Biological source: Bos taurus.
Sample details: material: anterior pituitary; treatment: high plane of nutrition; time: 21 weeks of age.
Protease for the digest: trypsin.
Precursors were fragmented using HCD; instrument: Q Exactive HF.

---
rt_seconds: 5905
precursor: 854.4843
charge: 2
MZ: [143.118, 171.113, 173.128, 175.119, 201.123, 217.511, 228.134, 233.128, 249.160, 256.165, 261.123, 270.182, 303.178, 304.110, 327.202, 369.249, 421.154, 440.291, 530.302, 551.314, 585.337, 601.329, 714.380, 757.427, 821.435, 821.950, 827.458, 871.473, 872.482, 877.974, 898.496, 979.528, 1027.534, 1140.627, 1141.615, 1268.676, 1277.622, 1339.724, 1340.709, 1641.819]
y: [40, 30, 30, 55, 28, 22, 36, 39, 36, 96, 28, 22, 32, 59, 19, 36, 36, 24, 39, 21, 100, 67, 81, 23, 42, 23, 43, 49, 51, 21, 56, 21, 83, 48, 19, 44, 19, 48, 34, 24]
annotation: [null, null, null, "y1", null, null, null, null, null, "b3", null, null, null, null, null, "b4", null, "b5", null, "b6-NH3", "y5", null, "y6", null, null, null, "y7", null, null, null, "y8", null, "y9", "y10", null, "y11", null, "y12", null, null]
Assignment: AALLAQLEALEPEALR
Confidence: 99%
Close rivals: n/a
Error: -1.5 ppm
Explained intensity: 45%
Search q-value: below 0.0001
Protein match: UDP-N-acetylglucosamine pyrophosphorylase 1 like 1 (UAP1L1, A0AAA9SCQ9)
Location: 32-47
Neutral mass: 1706.954 Da
Order not fixed by the main ion series: A1-L3, P12-L15